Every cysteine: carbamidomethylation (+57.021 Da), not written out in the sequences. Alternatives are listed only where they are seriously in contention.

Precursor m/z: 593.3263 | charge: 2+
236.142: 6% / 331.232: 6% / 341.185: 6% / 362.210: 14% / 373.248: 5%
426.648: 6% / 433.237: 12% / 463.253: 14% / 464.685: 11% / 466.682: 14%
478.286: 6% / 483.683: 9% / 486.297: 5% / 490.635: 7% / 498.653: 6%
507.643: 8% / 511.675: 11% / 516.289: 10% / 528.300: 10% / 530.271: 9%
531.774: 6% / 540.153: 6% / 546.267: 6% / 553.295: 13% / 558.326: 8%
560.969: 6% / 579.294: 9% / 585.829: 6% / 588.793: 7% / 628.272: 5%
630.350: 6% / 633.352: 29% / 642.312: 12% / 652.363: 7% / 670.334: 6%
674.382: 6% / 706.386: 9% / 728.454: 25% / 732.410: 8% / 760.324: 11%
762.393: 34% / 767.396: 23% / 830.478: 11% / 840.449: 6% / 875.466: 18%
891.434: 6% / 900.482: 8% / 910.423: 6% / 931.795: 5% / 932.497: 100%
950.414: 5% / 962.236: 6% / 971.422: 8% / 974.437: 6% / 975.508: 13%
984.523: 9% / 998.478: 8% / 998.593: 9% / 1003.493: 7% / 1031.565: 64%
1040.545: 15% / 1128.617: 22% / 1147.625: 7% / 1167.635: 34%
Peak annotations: 516.289 is y10²⁺ | 553.295 is b6 | 558.326 is y5-H2O | 633.352 is y6 | 762.393 is y7 | 932.497 is y9 | 1031.565 is y10 | 1128.617 is y11
Possible identities:
* GPVGLEGLTSQK (secure)
Modified residues: none
Molecular formula: C51H88N14O18
Intensity explained: 35%
Cleavages seen: 5 of 11
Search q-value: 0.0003
Precursor neutral mass: 1184.638 Da

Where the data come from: Digestion of the proteins employed trypsin. Instrument: timsTOF Pro.